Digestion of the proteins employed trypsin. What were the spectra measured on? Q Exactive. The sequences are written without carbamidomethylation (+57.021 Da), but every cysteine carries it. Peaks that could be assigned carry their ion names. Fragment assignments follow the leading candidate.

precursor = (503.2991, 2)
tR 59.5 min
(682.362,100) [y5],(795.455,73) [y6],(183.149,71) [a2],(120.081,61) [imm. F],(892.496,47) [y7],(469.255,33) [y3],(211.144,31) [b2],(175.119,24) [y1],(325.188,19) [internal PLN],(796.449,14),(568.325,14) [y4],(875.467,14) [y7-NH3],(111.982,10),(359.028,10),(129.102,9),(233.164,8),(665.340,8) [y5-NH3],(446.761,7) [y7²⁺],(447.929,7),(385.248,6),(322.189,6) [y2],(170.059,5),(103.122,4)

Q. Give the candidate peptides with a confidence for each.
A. IPLNVFFR
Match probability: 0.99

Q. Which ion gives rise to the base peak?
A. m/z 682.362, ion y5, the last 5 residues (NVFFR), charge 1+.

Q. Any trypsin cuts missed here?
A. Count: 0.